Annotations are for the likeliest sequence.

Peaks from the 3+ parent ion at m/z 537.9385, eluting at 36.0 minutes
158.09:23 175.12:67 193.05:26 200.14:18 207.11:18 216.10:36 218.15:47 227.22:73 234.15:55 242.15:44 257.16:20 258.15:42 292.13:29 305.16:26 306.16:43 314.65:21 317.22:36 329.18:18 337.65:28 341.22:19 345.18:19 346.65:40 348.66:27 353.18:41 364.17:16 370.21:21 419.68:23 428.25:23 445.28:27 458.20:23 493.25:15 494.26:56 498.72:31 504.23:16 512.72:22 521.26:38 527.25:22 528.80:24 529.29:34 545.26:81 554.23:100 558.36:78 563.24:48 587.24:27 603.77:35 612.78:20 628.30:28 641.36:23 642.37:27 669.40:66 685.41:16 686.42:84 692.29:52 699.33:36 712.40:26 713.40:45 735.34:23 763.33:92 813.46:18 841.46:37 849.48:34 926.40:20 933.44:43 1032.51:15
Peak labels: 200.14 = b2, 218.15 = y2, 317.22 = y3, 329.18 = b3, 337.65 = b6-H2O²⁺, 341.22 = LQV internal, 346.65 = b6²⁺, 370.21 = QLQ internal, 428.25 = y4-NH3, 445.28 = y4, 527.25 = b5-H2O, 545.26 = b5, 558.36 = y5, 628.30 = b6-CH4SO, 669.40 = y6-NH3, 686.42 = y6, 692.29 = b6, 699.33 = b7-CH4SO, 735.34 = a7, 763.33 = b7, 849.48 = y7, 926.40 = b8
Match: KAESEM[Oxidation]AYQLQVAK
Estimated confidence: 99%
Modifications: oxidation on M6
Molecular formula: C69H114N18O24S
Monoisotopic mass: 1610.7974 Da
Precursor mass error: -2.3 ppm
Explained intensity: 39%
Bonds covered: 10 of 13
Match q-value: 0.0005
Observed mass: 1610.794 Da

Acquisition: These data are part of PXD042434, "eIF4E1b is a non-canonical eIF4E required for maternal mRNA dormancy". Biological source: Danio rerio. Proteolysis was carried out with trypsin. MS/MS fragmentation: HCD.